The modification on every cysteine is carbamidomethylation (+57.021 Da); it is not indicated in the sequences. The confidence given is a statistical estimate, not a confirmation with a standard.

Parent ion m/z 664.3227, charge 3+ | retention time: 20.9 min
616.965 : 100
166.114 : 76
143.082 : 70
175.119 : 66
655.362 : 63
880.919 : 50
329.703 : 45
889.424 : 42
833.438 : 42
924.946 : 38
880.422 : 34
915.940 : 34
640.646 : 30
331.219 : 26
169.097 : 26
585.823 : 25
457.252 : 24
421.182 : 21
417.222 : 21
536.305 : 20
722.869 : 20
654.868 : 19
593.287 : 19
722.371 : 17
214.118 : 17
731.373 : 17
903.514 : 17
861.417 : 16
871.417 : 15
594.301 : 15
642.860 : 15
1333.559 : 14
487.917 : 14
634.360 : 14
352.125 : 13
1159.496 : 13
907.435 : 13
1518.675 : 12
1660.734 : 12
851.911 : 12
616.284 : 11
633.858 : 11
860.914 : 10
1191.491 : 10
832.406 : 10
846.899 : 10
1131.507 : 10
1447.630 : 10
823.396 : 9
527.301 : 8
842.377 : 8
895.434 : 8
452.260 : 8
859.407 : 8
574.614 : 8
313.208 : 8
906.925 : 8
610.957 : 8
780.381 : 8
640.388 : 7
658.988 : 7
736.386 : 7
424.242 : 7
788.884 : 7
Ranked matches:
- AAAGGSDSSTDRAADVIDRR (prob. 99%)
Mods: none | Molecular formula: C77H131N29O33 | Calculated monoisotopic mass: 1989.9464 Da | Error: -0.1 ppm | Backbone bonds with an ion: 11 of 19 | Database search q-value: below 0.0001 | From protein: NADH-quinone oxidoreductase subunit I (nuoI, Q0RRW0) | Residues: 179-198 | Taxon: Frankia alni | Measured neutral mass: 1989.946 Da
Annotated peaks:
m/z 143.08: b2
m/z 166.11: y2++
m/z 175.12: y1
m/z 214.12: b3
m/z 313.21: y2-H2O
m/z 329.70: y5++
m/z 331.22: y2
m/z 527.30: y9-H2O++
m/z 536.31: y9++
m/z 593.29: y17+++
m/z 616.97: y18+++
m/z 640.39: y5-H2O
m/z 640.65: y19+++
m/z 722.37: y13-H2O++
m/z 722.87: y13-H2O++ iso1
m/z 731.37: y13++
m/z 780.38: y14-NH3++
m/z 788.88: y14++
m/z 823.40: y15-H2O++
m/z 832.41: y15++
m/z 851.91: y16-H2O++
m/z 860.91: y16++
m/z 861.42: y16++ iso1
m/z 880.42: y17-H2O++
m/z 880.92: y17-NH3++
m/z 889.42: y17++
m/z 915.94: y18-H2O++
m/z 924.95: y18++
m/z 1333.56: b15
m/z 1660.73: b18
Probably mixed in: GRDWTPESTEPAAHPNAR (3+, m/z 664.65): y4 457.25, b5 616.28, y7 736.39, y8 833.44, b7 842.38, b10 1159.50

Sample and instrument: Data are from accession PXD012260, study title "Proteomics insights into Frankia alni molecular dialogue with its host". The sample material stems from Frankia alni ACN14a. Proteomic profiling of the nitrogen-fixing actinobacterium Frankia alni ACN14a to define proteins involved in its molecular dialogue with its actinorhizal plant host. Experimental condition: strain: ACN14a. The peptides result from digestion with trypsin. Spectra were acquired on Q Exactive.